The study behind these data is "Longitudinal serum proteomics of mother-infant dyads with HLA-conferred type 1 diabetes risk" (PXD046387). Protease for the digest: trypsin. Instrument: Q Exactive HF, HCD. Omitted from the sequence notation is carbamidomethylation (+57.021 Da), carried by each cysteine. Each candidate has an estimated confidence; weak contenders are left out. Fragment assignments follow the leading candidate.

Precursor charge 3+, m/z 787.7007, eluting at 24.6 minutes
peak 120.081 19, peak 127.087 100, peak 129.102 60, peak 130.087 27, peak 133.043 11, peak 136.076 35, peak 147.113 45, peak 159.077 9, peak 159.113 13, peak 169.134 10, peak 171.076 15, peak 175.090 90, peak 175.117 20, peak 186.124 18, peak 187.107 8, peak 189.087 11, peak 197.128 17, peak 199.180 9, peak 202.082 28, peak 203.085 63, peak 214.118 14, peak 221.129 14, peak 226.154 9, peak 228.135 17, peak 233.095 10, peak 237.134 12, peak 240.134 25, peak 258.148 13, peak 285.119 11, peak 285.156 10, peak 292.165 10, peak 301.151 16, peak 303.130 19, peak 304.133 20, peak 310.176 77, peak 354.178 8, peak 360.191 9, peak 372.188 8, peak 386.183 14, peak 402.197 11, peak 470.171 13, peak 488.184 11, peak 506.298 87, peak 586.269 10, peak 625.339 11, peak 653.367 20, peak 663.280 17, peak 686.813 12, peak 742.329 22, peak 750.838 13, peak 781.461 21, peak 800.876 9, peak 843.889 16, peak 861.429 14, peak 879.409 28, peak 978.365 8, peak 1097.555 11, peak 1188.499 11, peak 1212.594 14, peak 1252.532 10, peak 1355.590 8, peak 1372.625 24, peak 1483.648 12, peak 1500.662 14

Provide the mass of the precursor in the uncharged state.
Neutral mass = 3 × (m/z − 1.00728) = 2360.080 Da.

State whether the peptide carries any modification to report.
No, none to report.

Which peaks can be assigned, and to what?
imm F 120.08
y1-18 129.10
y1-17 130.09
imm C(cam) 133.04
imm Y 136.08
y1 147.11
internal-AS 159.08
internal-SV-28 159.11
internal-PV-28 169.13
internal-TS-18 171.08
a2 175.09
internal-NV-28 186.12
internal-SV 187.11
internal-TS 189.09
internal-PV 197.13
internal-SN 202.08
b2 203.09
internal-NV 214.12
internal-VQ 228.14
internal-MT 233.10
internal-TSN-18 285.12
internal-NVA 285.16
y2-18 292.17
internal-SNV 301.15
internal-TSN 303.13
b3 304.13
y2 310.18
internal-PVY 360.19
internal-SNVA 372.19
internal-TSNV 402.20
b5-17 488.18
y4 506.30
b6-18 586.27
y5 653.37
y11(2+) 686.81
y12-17(2+) 742.33
y12(2+) 750.84
y6 781.46
y14(2+) 843.89
y15(2+) 879.41
y9 1097.56
y10 1212.59
y11-17 1355.59
y11 1372.63
y12-17 1483.65
y12 1500.66

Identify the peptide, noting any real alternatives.
AMTSNVASVQCDNSDKFPVYK [very strong, 99%]

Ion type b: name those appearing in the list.
b2 and b3.

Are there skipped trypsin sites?
Cleavage did not occur after K16; the total is 1.

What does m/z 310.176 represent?
The ion at m/z 310.176 is y2, corresponding to the last 2 residues (YK), charge 1+.

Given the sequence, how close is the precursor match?
Taking 787.6998 as the calculated m/z, the error equals +1.1 ppm.